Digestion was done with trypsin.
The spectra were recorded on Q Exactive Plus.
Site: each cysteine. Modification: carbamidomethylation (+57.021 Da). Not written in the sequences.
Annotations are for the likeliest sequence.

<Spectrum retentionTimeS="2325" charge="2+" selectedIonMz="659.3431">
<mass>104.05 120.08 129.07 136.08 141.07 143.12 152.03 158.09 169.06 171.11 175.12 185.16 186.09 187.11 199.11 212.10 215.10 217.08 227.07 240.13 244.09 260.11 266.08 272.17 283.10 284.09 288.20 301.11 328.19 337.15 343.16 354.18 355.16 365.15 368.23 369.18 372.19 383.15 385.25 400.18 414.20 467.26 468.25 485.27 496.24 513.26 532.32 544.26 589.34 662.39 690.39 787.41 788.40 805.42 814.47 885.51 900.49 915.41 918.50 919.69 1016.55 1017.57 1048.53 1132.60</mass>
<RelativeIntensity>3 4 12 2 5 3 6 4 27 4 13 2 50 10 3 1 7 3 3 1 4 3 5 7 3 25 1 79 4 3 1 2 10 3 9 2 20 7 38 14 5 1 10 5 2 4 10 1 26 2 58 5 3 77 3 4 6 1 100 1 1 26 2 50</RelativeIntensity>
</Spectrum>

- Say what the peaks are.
  y1 175.12, y2 288.20, y3 385.25, y4 532.32, y5 589.34, y6 690.39, y7 805.42, y8 918.50, y9 1017.57, y10 1132.60, b2 186.09, b3 301.11, b4 400.18, b5 513.26, y3-NH3 368.23, y7-H2O 787.41, y8-H2O 900.49, b2-NH3 169.06, b3-H2O 283.10, b3-NH3 284.09, b4-NH3 383.15, b5-NH3 496.24, a2 158.09, a4 372.19, a5 485.27, int. DV-CO 187.11, int. DV 215.10, int. DT 217.08, int. QD 244.09, int. DVL 328.19, int. QDV 343.16, imm. F 120.08

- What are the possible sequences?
  GQDVLDTGFPIR - very high

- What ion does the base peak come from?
  Peak at m/z 918.50, assigned y8: the last 8 residues (LDTGFPIR), charge 1+.